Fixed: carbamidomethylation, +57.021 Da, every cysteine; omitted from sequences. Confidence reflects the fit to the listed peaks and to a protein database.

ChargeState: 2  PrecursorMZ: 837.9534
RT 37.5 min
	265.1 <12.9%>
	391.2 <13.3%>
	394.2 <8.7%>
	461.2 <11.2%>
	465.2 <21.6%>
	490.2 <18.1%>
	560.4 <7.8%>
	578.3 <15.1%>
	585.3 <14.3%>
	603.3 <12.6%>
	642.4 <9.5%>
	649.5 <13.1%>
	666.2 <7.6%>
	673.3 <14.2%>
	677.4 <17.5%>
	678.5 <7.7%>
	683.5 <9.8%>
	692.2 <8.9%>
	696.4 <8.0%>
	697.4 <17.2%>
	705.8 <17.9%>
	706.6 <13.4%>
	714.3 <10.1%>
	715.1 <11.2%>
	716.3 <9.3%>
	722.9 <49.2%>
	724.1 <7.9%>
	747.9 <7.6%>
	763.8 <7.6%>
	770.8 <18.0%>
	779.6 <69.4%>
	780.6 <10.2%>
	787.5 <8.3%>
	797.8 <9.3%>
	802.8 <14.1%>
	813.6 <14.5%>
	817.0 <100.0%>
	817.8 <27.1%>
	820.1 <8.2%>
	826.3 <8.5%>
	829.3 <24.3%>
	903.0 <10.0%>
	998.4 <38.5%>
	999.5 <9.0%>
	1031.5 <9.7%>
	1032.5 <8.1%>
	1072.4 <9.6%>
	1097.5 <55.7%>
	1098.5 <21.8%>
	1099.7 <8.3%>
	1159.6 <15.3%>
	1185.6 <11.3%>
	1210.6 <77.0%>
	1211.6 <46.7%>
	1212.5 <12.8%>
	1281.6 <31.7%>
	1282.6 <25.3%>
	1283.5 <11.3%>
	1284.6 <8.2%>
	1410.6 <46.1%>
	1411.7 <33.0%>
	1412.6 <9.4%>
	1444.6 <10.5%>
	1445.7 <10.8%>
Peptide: LKDIDGNEIVIAEFV
Reliability: secure
Not ruled out: none
Elemental formula: C76H123N17O25 | Error: +2.8 ppm | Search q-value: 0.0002 | Residues whose order the peaks leave open: L1-D5, N7-I9
Matched peaks:
y(2)	265.1
y(3)	394.2
y(4)	465.2
y(5)-H2O	560.4
y(5)	578.3
b(5)	585.3
b(6)	642.4
y(6)	677.4
y(6) isotope	678.5
b(13)^2+	705.8
b(14)^2+	779.6
b(9)	998.4
b(9) isotope	999.5
b(10)	1097.5
b(10) isotope	1098.5
b(11)	1210.6
b(11) isotope	1211.6
b(12)	1281.6
b(12) isotope	1282.6
b(13)	1410.6
b(13) isotope	1411.7

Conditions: Organism(s): Eubacterium limosum. Conditions of this sample: strain: ATCC 8486; genome: CP019962.1; material: cells; treatment: gamma-butyrobetaine as growth substrate; dose: 50 mM; medium: defined anaerobic low salt medium. The sample was digested using trypsin. The instrument was Orbitrap Fusion. MS2 resolution: low (0.5 m/z tolerance).